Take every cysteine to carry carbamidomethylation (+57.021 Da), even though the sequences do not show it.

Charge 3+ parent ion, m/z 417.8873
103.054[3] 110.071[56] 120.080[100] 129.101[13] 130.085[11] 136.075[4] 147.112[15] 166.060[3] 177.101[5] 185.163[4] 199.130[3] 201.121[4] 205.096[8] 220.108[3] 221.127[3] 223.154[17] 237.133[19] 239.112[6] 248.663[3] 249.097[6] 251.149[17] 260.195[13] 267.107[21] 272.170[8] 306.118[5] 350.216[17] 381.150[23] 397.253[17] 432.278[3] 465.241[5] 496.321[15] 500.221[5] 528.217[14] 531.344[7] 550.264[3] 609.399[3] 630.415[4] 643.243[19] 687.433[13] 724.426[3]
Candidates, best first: {"HEGGFDLVHIK": "confident"}
Mods: none
Theoretical neutral mass: 1250.6408 Da
Cleavages seen: 8 of 10
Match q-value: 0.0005
Precursor neutral mass: 1250.640 Da
Stretches of unproven order: H1-E2
Assigned peaks: {"y1 +K": 147.11, "y2 +I": 260.20, "y3 +H": 397.25, "y3^2+": 199.13, "y4 +V": 496.32, "y4^2+": 248.66, "y5 +L": 609.40, "y6 +D": 724.43, "b2 +HE": 267.11, "b4 +GG": 381.15, "b5 +F": 528.22, "b6 +D": 643.24, "y1-H2O": 129.10, "y1-NH3": 130.09, "b2-H2O": 249.10, "b3-H2O": 306.12, "a2": 239.11, "a5": 500.22, "int GF-CO": 177.10, "int GF": 205.10, "int HI-CO": 223.15, "int VH": 237.13, "int HI": 251.15, "int LVH": 350.22, "int DLVH": 465.24, "imm H": 110.07, "imm F": 120.08}

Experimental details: The sample material stems from Saccharomycopsis capsularis. Sample details: strain: NRRL Y-17639; genotype: wild type; material: cells; medium: YPD agar; time: vegetative growth, 3 days. Protease: trypsin. Recorded on Q Exactive. Peaks come from MaxQuant's processed lists, in which most multiply charged fragments are given as 1+.